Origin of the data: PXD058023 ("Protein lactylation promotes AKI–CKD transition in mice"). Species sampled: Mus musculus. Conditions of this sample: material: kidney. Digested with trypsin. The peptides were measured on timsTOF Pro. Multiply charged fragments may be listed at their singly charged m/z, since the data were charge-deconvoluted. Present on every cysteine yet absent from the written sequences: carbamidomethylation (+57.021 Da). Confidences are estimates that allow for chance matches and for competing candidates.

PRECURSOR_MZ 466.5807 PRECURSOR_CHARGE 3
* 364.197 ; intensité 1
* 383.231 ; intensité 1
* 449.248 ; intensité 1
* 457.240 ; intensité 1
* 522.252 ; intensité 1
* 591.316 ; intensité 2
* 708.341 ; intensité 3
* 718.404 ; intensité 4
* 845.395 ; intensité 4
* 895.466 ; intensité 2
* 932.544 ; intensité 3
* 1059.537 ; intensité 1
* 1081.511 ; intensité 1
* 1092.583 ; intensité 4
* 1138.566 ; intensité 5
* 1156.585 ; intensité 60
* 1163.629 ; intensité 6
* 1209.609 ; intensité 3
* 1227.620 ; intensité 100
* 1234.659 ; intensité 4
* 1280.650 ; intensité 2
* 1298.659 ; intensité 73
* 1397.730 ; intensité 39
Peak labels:
internal APK[hydroxyisobutyryl]	383.231
internal PK[hydroxyisobutyryl]H	449.248
y5	708.341
y6	845.395
y7	1059.537
y8-CH4SO	1092.583
y8-H2O	1138.566
y8	1156.585
y9-CH4SO	1163.629
y9-H2O	1209.609
y9	1227.620
y10-CH4SO	1234.659
y10-H2O	1280.650
y10	1298.659
prec	1397.730
Assignment: VAAPK[hydroxyisobutyryl]HWM[Oxidation]LDK (90%)
Precursor error: +2.1 ppm | Explained intensity: 95% | Cleavages seen: 6 of 10 | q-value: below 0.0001 | Taxon: Mus musculus